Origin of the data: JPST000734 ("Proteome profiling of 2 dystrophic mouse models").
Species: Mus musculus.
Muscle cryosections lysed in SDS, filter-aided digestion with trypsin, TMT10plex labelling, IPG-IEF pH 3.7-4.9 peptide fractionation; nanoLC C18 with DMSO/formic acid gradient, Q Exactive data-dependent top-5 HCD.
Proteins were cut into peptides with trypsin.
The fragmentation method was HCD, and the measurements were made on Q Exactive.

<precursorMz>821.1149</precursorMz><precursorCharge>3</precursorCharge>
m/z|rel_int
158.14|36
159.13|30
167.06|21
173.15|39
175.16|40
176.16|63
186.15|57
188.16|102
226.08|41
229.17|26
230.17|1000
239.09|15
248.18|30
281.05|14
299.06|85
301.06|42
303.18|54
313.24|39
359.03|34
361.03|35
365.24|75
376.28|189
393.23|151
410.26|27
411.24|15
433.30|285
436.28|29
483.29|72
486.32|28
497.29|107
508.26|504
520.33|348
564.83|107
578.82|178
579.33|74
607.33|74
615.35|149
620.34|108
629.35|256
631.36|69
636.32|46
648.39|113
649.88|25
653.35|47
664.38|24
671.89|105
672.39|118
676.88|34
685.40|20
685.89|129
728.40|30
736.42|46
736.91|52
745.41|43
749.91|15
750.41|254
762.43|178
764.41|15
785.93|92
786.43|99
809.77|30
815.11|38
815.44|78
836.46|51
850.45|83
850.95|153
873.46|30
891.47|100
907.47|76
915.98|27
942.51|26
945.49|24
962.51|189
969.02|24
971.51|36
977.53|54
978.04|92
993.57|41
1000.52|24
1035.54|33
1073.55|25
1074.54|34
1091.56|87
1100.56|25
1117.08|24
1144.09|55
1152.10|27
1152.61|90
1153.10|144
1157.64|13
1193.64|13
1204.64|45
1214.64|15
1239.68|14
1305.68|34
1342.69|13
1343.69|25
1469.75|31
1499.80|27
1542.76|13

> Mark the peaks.
376.28 [y1], 433.30 [y2], 520.33 [y3], 648.39 [y4], 762.43 [y5], 891.47 [y6], 962.51 [y7], 1091.56 [y8], 1204.64 [y9], 1305.68 [y10], 653.35 [y10++], 977.53 [y14++], 393.23 [b1], 508.26 [b2], 636.32 [b4], 993.57 [b5], 497.29 [b5++], 578.82 [b6++], 629.35 [b7++], 685.89 [b8++], 750.41 [b9++], 785.93 [b10++], 850.45 [b11++], 907.47 [b12++], 971.51 [b13++], 631.36 [y4-NH3], 745.41 [y5-NH3], 873.46 [y6-H2O], 945.49 [y7-NH3], 1073.55 [y8-H2O], 969.02 [y14-NH3++], 1239.68 [b7-H2O], 620.34 [b7-H2O++], 676.88 [b8-H2O++], 365.24 [a1], 815.11 [p-H2O+++], 815.44 [p-NH3+++], 486.32 [int. AGK(+229.16)], 230.17 [tag ion], 786.43 [b10++ isotope], 850.95 [b11++ isotope], 978.04 [y14++ isotope]

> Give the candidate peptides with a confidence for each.
(+229.16)-YDAGK(+229.16)YTIEAENQSGK(+229.16) (99%)

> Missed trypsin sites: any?
1 in total, after K5.

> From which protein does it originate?
Titin (Ttn, A2ASS6), residues 31299 to 31314.

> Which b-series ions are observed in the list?
b1, b2, b4, b5, b6, b7, b8, b9, b10, b11, b12 and b13.